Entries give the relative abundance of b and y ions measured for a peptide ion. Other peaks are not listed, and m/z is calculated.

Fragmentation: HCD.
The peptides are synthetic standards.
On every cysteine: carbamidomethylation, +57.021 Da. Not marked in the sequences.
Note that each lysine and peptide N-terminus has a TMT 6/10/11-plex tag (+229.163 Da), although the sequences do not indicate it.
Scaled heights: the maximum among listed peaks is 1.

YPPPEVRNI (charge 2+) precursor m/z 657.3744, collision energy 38
(246.145, 0.040) y2, (364.208, 0.040) y6(2+), (393.234, 1.000) b1, (402.246, 0.020) y3, (412.735, 0.170) y7(2+)
(461.261, 0.090) y8(2+), (490.286, 0.110) b2, (501.314, 0.340) y4, (534.806, 0.090) b7(2+), (591.827, 0.020) b8(2+)
(630.357, 0.010) y5, (727.410, 0.110) y6, (813.434, 0.140) b5, (824.462, 0.150) y7, (912.503, 0.020) b6
(921.515, 0.750) y8

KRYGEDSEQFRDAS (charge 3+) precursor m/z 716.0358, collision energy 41
(106.050, 0.070) y1, (177.087, 0.070) y2, (372.268, 0.130) b2(2+), (448.215, 0.080) y4, (482.311, 0.080) b4(2+)
(546.832, 0.180) b5(2+), (604.345, 1.000) b6(2+), (647.861, 0.070) b7(2+), (712.383, 0.610) b8(2+), (723.342, 0.260) y6
(776.412, 0.470) b9(2+), (849.946, 0.160) b10(2+), (852.385, 0.170) y7, (939.417, 0.730) y8, (1240.508, 0.090) y11

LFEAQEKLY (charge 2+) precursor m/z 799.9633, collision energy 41
(343.254, 1.000) b1, (490.323, 0.350) b2, (619.365, 0.610) b3, (652.423, 0.280) y3, (652.884, 0.080) b7(2+)
(690.402, 0.330) b4, (781.466, 0.140) y4, (818.461, 0.270) b5, (909.524, 0.070) y5, (947.504, 0.210) b6
(980.561, 0.090) y6, (1109.604, 0.040) y7, (1256.672, 0.040) y8

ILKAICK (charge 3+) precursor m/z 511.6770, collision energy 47
(343.254, 1.000) b1, (376.276, 0.990) y1, (407.302, 0.130) b3(2+), (442.820, 0.090) b4(2+), (456.338, 0.440) b2
(499.362, 0.060) b5(2+), (536.306, 0.280) y2, (539.346, 0.050) y5(2+), (579.378, 0.040) b6(2+), (595.888, 0.100) y6(2+)
(649.390, 0.140) y3, (720.428, 0.180) y4, (884.633, 0.050) b4

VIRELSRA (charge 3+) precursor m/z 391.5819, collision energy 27
(299.716, 0.727) b3(2+), (329.239, 1.000) b1, (333.188, 0.818) y3, (364.237, 0.364) b4(2+), (420.779, 0.273) b5(2+)
(422.754, 0.273) y7(2+), (442.323, 0.545) b2, (446.272, 1.000) y4, (464.295, 0.545) b6(2+), (575.315, 1.000) y5

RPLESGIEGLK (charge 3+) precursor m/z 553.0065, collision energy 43
(193.639, 0.030) b1(2+), (245.184, 0.040) y2(2+), (363.229, 0.180) b4(2+), (376.276, 1.000) y1, (386.271, 0.240) b1
(406.745, 0.110) b5(2+), (435.256, 0.430) b6(2+), (489.360, 0.240) y2, (491.798, 0.170) b7(2+), (546.381, 0.790) y3
(556.319, 0.170) b8(2+), (584.830, 0.210) b9(2+), (675.424, 0.540) y4, (725.451, 0.060) b4, (788.508, 0.040) y5
(845.529, 0.060) y6, (869.504, 0.300) b6, (932.561, 0.040) y7, (1168.652, 0.060) b9

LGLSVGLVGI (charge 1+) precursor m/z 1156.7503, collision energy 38
(288.192, 0.020) y3, (343.254, 0.350) b1, (400.276, 0.620) b2, (513.360, 0.640) b3, (600.392, 1.000) b4
(699.460, 0.310) b5, (756.482, 0.970) b6, (869.566, 0.410) b7, (968.634, 0.100) b8, (1025.656, 0.040) b9

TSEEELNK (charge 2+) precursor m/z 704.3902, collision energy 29
(331.218, 0.740) b1, (376.276, 0.420) y1, (490.319, 0.330) y2, (547.292, 0.410) b3, (603.403, 0.310) y3
(676.335, 0.400) b4, (732.445, 0.330) y4, (805.378, 1.000) b5, (861.488, 0.600) y5, (918.462, 0.230) b6
(990.531, 0.280) y6, (1032.505, 0.330) b7, (1077.562, 0.720) y7

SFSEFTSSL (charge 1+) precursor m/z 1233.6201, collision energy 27
(317.202, 0.210) b1, (407.214, 0.010) y4, (464.271, 0.350) b2, (551.303, 0.300) b3, (554.282, 0.020) y5
(680.345, 1.000) b4, (827.414, 0.980) b5, (917.425, 0.030) y8, (928.461, 0.860) b6, (1015.493, 0.590) b7
(1102.525, 0.520) b8